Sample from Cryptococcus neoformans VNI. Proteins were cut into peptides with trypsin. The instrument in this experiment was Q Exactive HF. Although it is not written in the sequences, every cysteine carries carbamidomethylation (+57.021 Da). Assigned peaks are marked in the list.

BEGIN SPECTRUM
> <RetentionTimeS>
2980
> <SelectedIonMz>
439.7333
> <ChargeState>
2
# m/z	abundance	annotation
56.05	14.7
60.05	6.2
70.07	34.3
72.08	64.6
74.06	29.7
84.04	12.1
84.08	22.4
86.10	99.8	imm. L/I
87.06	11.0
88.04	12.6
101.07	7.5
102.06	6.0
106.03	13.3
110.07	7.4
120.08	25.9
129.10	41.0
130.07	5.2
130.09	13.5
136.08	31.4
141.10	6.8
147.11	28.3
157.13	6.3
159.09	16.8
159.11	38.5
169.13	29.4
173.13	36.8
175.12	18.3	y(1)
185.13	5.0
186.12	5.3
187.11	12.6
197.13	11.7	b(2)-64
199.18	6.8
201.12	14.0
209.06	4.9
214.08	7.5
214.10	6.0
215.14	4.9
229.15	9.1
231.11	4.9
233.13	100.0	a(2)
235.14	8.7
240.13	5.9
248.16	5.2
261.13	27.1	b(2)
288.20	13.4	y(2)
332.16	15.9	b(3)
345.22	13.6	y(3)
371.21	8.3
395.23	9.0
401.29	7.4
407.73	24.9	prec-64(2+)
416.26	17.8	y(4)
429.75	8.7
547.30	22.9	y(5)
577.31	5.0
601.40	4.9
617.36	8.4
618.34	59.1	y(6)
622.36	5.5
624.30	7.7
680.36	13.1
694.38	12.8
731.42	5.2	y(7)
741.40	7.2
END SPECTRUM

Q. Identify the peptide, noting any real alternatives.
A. M[Oxidation]IAMAGLR
ID confidence: confident, 99%

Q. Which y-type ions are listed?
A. y1, y2, y3, y4, y5, y6 and y7.

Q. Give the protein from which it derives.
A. Nuclease I (CNAG_00264, J9VDQ8), residues 362 to 369.

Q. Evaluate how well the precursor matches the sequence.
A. m/z calculated: 439.7330. Resulting error: +0.8 ppm.